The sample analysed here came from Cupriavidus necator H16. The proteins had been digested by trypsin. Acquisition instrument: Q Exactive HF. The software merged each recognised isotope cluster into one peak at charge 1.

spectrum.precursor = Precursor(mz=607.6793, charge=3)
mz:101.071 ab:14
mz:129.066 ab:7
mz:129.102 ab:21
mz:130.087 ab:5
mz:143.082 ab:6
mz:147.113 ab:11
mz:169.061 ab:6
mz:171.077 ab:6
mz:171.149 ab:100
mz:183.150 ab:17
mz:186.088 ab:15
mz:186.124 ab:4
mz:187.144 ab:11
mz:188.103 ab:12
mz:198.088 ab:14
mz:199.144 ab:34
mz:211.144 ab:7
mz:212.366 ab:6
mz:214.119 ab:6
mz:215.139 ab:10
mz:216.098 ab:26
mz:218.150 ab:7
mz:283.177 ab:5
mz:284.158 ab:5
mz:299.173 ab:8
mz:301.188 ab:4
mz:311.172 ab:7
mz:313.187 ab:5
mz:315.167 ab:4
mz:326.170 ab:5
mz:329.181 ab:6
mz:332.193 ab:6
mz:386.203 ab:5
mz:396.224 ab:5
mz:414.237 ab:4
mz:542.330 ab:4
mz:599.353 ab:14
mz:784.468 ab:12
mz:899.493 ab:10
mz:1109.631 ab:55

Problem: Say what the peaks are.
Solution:
y1	147.113
y2	218.150
y3	332.193
y5	542.330
y6	599.353
y8	784.468
y9	899.493
y11	1109.631
b2	199.144
b3	313.187
b4	414.237
y1-H2O	129.102
y1-NH3	130.087
y3-NH3	315.167
b4-H2O	396.224
a2	171.149
int. PI-CO	183.150
int. GQ	186.088
int. GK	186.124
int. TL-CO	187.144
int. NT-CO	188.103
int. NT-H2O	198.088
int. PI	211.144
int. VN	214.119
int. TL	215.139
int. NT	216.098
int. KGP	283.177
int. LGQ	299.173
int. NTL-H2O	311.172
int. PID	326.170
int. NTL	329.181
int. NTLG	386.203
imm(Q)	101.071

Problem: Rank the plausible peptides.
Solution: VVNTLGQPIDGKGPINAK - 99%